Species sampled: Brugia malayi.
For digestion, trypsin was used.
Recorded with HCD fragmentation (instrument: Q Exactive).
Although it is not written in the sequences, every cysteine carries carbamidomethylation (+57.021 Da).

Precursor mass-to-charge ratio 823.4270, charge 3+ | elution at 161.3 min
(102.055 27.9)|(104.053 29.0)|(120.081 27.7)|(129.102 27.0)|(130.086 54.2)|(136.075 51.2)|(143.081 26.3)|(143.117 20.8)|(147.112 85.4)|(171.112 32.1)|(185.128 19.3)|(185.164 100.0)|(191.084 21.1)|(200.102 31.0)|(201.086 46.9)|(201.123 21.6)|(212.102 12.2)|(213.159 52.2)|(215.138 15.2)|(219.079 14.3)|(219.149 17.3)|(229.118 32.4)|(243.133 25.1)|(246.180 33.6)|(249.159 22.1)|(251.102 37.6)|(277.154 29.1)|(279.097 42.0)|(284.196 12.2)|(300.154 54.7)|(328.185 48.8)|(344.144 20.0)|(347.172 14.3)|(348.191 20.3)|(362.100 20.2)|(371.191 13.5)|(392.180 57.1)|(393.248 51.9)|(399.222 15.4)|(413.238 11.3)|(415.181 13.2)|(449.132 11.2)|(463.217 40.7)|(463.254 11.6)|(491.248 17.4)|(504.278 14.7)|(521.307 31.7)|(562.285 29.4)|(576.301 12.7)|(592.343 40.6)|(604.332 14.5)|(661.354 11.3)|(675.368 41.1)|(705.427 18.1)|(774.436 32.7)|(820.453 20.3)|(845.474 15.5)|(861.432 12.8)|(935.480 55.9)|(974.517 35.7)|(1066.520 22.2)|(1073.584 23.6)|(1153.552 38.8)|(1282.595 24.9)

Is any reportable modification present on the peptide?
No, nothing to report.

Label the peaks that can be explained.
y1 (147.11), y2 (246.18), y3 (393.25), y4 (521.31), y5 (592.34), y6 (705.43), y7 (820.45), y8 (935.48), y9 (1066.52), y10 (1153.55), y11 (1282.60), b2 (213.16), b3 (328.19), b4 (491.25), b5 (604.33), b6 (675.37), b7 (774.44), b8 (845.47), b9 (974.52), b10 (1073.58), y1-H2O (129.10), y1-NH3 (130.09), y4-NH3 (504.28), a2 (185.16), a4 (463.25), AV-CO internal (143.12), AV internal (171.11), LA internal (185.13), SM-CO internal (191.08), AQ internal (200.10), AE internal (201.09), LD-CO internal (201.12), IE-CO internal (215.14), SM internal (219.08), LD internal (229.12), IE internal (243.13), YL-CO internal (249.16), DY-CO internal (251.10), YL internal (277.15), DY internal (279.10), LAV internal (284.20), VAE internal (300.15), DDL internal (344.14), AQF internal (347.17), YLA internal (348.19), MDD internal (362.10), AVAE internal (371.19), LDY internal (392.18), VAEV internal (399.22), AEVI internal (413.24), DDLA internal (415.18), SMDD internal (449.13), DYLA internal (463.22), imm. E (102.06), imm. M (104.05), imm. F (120.08), imm. Y (136.08)

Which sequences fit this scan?
VLDYLAVAEVIESMDDLAQFVK, firm

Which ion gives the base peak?
The identity of the m/z 185.164 peak is a2: the first 2 residues (VL), charge 1+, minus CO.